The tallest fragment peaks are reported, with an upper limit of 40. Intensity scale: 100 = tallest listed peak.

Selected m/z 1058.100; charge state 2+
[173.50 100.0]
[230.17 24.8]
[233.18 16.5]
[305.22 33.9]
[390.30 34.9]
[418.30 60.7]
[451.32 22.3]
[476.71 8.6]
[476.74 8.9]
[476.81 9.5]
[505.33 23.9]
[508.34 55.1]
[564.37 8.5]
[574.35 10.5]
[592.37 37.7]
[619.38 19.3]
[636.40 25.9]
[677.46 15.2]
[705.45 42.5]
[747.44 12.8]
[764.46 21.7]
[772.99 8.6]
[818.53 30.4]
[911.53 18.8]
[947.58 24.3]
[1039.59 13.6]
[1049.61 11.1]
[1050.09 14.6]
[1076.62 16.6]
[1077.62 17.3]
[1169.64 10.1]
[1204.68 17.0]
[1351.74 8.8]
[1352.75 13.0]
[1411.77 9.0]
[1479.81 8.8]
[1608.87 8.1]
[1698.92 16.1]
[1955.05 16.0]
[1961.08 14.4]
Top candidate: (+304.21)-ISSLLEEQFQQGK(+304.21)
Estimated probability: 0.99
Alternative assignments: -
Cleavages seen: 12 of 12
Source protein: Small ribosomal subunit protein eS8 (Rps8, P62242)
Protein positions: 158-170
Protein's organism: Mus musculus
Stretches of unproven order: none
Marked peaks:
| m/z | ion |
|---|---|
| 305.22 | whole tag |
| 390.30 | a1 |
| 418.30 | b1 |
| 451.32 | y1 |
| 505.33 | b2 |
| 508.34 | y2 |
| 564.37 | a3 |
| 574.35 | b3-18 |
| 592.37 | b3 |
| 619.38 | y3-17 |
| 636.40 | y3 |
| 677.46 | a4 |
| 705.45 | b4 |
| 747.44 | y4-17 |
| 764.46 | y4 |
| 818.53 | b5 |
| 911.53 | y5 |
| 947.58 | b6 |
| 1039.59 | y6 |
| 1076.62 | b7 |
| 1077.62 | b7 13C |
| 1204.68 | b8 |
| 1351.74 | b9 |
| 1352.75 | b9 13C |
| 1479.81 | b10 |

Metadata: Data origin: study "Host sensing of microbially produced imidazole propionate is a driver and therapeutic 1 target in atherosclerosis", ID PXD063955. The sample under study is from Mus musculus. The protease here was trypsin. The spectra come from Orbitrap Fusion, and fragmentation was by HCD.